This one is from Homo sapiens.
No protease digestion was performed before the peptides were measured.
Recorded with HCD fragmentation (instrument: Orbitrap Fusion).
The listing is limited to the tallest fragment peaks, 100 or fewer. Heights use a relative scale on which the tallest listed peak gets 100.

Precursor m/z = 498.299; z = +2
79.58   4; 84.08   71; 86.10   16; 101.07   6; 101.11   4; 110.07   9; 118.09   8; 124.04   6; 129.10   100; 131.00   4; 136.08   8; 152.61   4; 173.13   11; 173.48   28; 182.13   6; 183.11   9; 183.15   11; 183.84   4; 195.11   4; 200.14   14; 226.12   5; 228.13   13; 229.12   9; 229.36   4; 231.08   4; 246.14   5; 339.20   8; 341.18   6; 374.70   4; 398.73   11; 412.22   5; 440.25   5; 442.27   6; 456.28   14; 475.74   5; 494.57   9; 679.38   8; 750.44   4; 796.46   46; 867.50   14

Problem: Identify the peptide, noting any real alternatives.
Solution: KAPDKPIQV [0.99]

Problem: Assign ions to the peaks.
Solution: {"y1 +V": 118.09, "y2 +Q": 246.14, "y4 +PI": 456.28, "y7 +PDK": 796.46, "y7^2+": 398.73, "y8 +A": 867.50, "b2 +KA": 200.14, "b4 +PD": 412.22, "y2-18": 228.13, "y2-17": 229.12, "b2-18": 182.13, "b2-17": 183.11, "a1": 101.11, "int(PIQ)": 339.20, "int(PDK)": 341.18, "int(PDKPIQ)": 679.38, "imm. K-17": 84.08, "imm. L/I": 86.10, "imm. Q": 101.07}

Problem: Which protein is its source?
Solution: [Pyruvate dehydrogenase (acetyl-transferring)] kinase isozyme 3, mitochondrial (PDK3, Q15120), residues 226 to 234.